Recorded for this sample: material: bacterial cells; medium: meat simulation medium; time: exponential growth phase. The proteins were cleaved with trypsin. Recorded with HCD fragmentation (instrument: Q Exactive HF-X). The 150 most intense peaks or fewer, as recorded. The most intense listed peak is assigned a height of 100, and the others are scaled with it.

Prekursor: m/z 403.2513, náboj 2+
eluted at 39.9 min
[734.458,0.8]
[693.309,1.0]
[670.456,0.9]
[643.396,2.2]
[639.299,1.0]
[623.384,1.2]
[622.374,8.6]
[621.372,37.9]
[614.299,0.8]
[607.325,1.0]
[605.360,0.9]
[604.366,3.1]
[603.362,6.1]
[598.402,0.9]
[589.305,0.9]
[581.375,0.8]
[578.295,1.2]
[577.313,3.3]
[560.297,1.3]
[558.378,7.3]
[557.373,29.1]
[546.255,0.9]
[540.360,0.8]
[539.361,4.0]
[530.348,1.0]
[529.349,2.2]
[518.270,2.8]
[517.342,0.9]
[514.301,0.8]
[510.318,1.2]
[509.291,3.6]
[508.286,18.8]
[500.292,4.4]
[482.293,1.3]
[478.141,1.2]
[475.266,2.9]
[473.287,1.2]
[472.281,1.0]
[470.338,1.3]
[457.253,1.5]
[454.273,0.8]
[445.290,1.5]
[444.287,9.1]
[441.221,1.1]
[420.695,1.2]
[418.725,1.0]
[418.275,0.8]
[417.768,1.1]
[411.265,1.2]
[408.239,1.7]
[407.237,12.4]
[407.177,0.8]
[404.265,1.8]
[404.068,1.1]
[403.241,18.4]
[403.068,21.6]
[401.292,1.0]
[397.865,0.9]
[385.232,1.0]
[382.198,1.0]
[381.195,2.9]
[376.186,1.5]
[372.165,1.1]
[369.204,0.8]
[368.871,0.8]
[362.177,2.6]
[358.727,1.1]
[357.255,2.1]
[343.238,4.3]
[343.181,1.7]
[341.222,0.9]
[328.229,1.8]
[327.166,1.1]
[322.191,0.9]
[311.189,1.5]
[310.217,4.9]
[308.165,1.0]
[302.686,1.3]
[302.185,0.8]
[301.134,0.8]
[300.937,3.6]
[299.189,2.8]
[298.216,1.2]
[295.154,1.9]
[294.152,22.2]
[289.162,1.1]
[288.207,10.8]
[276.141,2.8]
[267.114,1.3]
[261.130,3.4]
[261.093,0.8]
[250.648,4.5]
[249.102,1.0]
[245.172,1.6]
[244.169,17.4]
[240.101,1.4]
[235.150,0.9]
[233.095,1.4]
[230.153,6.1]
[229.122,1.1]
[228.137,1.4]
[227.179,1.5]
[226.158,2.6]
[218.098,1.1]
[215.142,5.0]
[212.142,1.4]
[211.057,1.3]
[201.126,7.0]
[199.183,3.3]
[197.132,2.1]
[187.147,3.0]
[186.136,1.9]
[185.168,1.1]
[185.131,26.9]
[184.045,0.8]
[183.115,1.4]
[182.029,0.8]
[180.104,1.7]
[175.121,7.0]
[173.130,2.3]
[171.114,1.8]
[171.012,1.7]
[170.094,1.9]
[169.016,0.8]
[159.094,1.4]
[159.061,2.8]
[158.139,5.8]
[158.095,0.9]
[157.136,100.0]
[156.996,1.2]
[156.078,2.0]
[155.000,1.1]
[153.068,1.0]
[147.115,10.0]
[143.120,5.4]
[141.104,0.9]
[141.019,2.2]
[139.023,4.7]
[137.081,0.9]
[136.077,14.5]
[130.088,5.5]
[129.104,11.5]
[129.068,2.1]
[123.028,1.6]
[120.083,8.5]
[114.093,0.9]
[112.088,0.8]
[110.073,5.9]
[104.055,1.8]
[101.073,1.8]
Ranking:
  AILTIM(+15.99)K (very strong)
Chemical formula: C36H68N8O10S
Monoisotopic mass: 804.4779 Da
Precursor error: +12.6 ppm
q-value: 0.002
Precursor neutral mass: 804.488 Da
Assigned peaks:
104.055  immonium M
129.104  y(1)-H2O
130.088  y(1)-NH3
147.115  y(1)
157.136  a(2)
158.139  a(2) iso1
185.131  b(2)
186.136  b(2) iso1
187.147  internal-LT-CO
197.132  internal-LT-H2O
199.183  internal-IL-CO
215.142  internal-LT
227.179  internal-IL
230.153  y(2)-CH4SO
261.130  internal-IM(+15.99)
276.141  y(2)-H2O
294.152  y(2)
295.154  y(2) iso1
298.216  b(3)
302.185  y(5)-H2O^2
310.217  internal-ILT-H2O
311.189  y(5)^2
328.229  internal-ILT
343.238  y(3)-CH4SO
358.727  y(6)-H2O^2
362.177  internal-TIM(+15.99)
407.237  y(3)
408.239  y(3) iso1
444.287  y(4)-CH4SO
445.290  y(4)-CH4SO iso1
475.266  internal-LTIM(+15.99)
508.286  y(4)
509.291  y(4) iso1
557.373  y(5)-CH4SO
558.378  y(5)-CH4SO iso1
603.362  y(5)-H2O
604.366  y(5)-H2O iso1
621.372  y(5)
622.374  y(5) iso1
623.384  y(5) iso2
670.456  y(6)-CH4SO
734.458  y(6)